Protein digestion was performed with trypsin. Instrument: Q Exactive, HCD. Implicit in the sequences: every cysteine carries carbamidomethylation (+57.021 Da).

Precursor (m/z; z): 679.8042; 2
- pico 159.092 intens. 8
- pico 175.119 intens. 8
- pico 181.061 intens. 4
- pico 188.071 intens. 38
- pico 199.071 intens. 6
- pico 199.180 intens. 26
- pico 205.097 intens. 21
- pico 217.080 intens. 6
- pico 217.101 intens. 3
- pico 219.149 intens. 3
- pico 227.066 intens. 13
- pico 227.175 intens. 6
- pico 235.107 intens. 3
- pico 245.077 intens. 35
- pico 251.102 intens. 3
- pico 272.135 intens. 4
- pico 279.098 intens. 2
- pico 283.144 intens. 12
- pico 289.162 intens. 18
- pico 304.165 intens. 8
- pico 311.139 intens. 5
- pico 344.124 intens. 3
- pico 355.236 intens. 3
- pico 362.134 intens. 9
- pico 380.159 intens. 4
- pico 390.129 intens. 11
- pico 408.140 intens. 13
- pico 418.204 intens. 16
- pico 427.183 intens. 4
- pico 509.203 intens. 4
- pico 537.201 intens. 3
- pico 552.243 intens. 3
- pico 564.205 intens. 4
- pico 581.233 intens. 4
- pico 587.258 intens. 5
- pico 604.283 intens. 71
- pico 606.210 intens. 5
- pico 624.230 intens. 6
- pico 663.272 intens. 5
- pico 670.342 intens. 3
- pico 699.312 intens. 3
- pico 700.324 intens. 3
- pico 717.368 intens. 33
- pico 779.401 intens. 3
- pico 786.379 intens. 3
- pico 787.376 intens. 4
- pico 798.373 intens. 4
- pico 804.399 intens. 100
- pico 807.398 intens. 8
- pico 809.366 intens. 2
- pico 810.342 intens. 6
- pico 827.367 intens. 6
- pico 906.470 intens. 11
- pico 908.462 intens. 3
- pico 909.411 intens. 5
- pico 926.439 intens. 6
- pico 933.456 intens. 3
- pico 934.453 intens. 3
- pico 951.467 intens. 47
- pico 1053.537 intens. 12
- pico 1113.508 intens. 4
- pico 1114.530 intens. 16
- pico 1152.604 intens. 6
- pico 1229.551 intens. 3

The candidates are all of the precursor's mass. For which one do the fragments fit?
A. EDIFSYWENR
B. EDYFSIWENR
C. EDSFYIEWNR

B - EDYFSIWENR. The matched b and y ions number 7 for A, 11 for B and 7 for C.

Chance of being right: 99%
What each peak is: imm. W = 159.092, y1 = 175.119, a2 = 217.080, b2-H2O = 227.066, internal FS = 235.107, b2 = 245.077, internal DY-CO = 251.102, y2-NH3 = 272.135, internal DY = 279.098, internal YF-CO = 283.144, y2 = 289.162, internal YF = 311.139, b3-H2O = 390.129, b3 = 408.140, y3 = 418.204, b4-H2O = 537.201, y4-NH3 = 587.258, y4 = 604.283, b5-H2O = 624.230, y5 = 717.368, y6-NH3 = 787.376, y6 = 804.399, y7-H2O = 933.456, y7-H2O iso1 = 934.453, y7 = 951.467, y8 = 1114.530, y9 = 1229.551